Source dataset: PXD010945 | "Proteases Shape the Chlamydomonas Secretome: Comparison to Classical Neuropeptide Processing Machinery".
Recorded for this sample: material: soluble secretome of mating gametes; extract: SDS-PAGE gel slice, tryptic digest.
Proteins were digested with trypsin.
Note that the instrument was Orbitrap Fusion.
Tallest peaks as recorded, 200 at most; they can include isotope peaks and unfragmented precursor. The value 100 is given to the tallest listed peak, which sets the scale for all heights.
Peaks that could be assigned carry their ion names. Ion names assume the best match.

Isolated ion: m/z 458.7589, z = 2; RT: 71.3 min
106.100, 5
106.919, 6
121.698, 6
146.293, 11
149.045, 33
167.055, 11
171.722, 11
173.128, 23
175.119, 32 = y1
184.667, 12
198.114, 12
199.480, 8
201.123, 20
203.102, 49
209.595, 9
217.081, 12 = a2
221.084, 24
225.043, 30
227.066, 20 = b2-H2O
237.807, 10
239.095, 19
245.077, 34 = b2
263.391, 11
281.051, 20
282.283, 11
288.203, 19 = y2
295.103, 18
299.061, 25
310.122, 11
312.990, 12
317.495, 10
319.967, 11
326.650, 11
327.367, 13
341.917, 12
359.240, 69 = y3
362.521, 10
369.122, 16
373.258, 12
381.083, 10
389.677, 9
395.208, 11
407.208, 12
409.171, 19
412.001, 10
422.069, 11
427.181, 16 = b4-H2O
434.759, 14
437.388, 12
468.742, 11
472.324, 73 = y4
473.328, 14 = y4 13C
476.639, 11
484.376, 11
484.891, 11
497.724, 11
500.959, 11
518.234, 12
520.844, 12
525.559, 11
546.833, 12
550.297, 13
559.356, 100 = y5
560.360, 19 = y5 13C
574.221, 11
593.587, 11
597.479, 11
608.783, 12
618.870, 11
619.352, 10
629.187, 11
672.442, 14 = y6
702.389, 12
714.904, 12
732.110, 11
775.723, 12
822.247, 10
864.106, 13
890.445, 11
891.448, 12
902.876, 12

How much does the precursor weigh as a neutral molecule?
By the relation M = (m/z − 1.00728) × 2, M is 915.503 Da.

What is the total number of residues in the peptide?
Its length is 8 residues.

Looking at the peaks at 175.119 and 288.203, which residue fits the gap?
Between the peaks lies a gap of 113.084, matching leucine or isoleucine (L/I), for which the residue mass is 113.084.

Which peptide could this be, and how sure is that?
EDLSLALR
Match probability: 0.99